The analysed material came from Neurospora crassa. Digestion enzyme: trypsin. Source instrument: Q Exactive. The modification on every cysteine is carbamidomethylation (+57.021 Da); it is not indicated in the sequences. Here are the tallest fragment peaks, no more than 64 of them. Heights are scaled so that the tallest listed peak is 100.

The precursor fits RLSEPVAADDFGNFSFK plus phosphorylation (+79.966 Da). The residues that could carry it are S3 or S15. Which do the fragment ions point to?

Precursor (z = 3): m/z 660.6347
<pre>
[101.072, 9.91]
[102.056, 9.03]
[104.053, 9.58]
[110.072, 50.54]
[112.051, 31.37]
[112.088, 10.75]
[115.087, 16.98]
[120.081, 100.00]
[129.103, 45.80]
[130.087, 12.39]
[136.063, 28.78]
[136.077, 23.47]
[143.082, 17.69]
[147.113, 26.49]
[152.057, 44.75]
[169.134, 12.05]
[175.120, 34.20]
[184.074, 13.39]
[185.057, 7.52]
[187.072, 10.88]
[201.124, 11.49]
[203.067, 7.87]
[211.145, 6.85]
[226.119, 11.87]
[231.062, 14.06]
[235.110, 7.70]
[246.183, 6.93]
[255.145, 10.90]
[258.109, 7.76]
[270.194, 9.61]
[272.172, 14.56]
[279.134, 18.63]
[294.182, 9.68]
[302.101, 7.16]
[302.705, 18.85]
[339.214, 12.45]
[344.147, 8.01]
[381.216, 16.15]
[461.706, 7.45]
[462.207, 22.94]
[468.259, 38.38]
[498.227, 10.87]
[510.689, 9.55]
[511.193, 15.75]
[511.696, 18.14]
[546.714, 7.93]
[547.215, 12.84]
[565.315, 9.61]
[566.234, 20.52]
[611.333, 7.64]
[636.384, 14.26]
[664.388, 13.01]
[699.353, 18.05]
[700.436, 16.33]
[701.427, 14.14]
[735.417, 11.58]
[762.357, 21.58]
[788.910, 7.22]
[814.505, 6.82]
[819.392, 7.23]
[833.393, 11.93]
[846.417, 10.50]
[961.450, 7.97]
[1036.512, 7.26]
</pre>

Ion(s) b(4) at 566.234, y(6) at 699.353 and b(6) at 762.357: match for S3, no match for S15. The modification sits at S3, so the peptide is RLS[+79.9663]EPVAADDFGNFSFK.

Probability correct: 0.99
Annotated peaks: {"y(1)": 147.113, "y(2)": 294.182, "y(3)": 381.216, "y(6)": 699.353, "y(7)": 846.417, "y(8)": 961.450, "b(2)": 270.194, "b(4)": 566.234, "b(6)": 762.357, "b(7)": 833.393, "y(1)-H2O": 129.103, "y(1)-NH3": 130.087, "b(3)-H3PO4": 339.214, "b(4)-H3PO4": 468.259, "b(5)-H3PO4": 565.315, "b(6)-H3PO4": 664.388, "b(7)-H3PO4": 735.417, "b(10)-H3PO4": 1036.512, "int. AAD": 258.109, "int. ADD": 302.101, "imm(E)": 102.056, "imm(R-NH3)": 112.088, "imm(F)": 120.081}